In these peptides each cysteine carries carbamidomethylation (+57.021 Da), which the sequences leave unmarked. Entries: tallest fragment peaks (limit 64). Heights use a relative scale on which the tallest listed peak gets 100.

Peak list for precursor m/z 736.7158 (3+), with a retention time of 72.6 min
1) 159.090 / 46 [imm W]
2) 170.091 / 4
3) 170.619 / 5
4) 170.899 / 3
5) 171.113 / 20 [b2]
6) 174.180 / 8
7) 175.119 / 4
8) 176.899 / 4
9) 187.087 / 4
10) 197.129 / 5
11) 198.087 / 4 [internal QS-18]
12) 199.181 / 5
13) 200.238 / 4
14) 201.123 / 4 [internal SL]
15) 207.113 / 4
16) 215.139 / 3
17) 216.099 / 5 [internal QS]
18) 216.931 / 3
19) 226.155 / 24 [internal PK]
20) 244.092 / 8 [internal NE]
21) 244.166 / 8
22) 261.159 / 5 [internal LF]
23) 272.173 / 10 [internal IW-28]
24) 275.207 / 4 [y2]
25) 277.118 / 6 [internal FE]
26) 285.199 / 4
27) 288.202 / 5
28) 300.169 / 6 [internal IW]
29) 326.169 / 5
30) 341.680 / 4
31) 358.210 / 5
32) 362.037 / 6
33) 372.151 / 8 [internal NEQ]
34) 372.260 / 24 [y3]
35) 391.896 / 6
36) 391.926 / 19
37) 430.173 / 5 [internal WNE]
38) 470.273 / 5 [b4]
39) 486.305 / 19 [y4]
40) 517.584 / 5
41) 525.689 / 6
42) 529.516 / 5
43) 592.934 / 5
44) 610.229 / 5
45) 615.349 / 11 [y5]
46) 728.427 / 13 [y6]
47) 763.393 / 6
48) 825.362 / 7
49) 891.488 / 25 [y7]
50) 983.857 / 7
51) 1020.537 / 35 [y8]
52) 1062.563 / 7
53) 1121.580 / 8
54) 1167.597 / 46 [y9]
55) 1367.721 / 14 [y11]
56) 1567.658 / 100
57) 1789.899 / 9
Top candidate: GIIWNEQSLFEYLENPKK
Chance of being right: 99%
PTMs: none
Theoretical neutral mass: 2207.1263 Da
Matched intensity: 55%
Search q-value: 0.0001
Neutral mass: 2207.126 Da
Order not shown by the fragments: G1-I2, I3-W4, N5-Q7, S8-L9

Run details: Sample organism: Schistosoma mansoni. Sample conditions: material: esophageal fragment; time: adult, 45 days after mouse infection. Protease used: trypsin.